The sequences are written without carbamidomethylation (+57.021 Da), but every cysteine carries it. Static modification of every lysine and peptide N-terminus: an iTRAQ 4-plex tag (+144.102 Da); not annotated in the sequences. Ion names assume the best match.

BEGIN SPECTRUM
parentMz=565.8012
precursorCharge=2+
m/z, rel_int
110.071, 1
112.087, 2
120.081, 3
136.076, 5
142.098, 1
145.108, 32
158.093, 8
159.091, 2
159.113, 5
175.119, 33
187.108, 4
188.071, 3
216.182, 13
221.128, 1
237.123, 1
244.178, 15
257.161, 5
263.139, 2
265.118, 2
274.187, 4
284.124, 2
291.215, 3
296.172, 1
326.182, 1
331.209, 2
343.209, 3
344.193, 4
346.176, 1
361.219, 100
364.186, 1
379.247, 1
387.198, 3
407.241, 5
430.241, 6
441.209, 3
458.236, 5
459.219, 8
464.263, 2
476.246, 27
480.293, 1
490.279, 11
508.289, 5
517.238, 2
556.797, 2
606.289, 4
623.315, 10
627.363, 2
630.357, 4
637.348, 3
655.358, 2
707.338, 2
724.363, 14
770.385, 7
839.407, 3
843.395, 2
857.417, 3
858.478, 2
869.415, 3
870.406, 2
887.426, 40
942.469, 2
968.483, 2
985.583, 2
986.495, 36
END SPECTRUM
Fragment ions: Imm-R-NH3 = 112.087, Imm-F = 120.081, Imm-Y = 136.076, tag ion = 145.108, y1-NH3 = 158.093, internal-SV-CO = 159.113, y1 = 175.119, internal-SV = 187.108, a1 = 216.182, internal-YT-CO = 237.123, b1 = 244.178, y2-NH3 = 257.161, internal-YT = 265.118, y2 = 274.187, y3-H2O = 343.209, y3-NH3 = 344.193, y3 = 361.219, a2 = 379.247, b2 = 407.241, y4-H2O = 458.236, y4-NH3 = 459.219, y4 = 476.246, a3 = 480.293, b3-H2O = 490.279, b3 = 508.289, parent-H2O^2 = 556.797, y5-NH3 = 606.289, y5 = 623.315, a4 = 627.363, b4-H2O = 637.348, b4 = 655.358, y6-NH3 = 707.338, y6 = 724.363, b5 = 770.385, b6-H2O = 839.407, b6 = 857.417, y7-H2O = 869.415, y7-NH3 = 870.406, y7 = 887.426
ID: VYTFN[Deamidated]SVR (confidence 0.99)
Modified residues: deamidation on N5 | Share of listed intensity explained: 82% | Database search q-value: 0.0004

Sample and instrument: The sample comes from Mus musculus. Protease used: trypsin. Measurements were performed with Q Exactive as the instrument.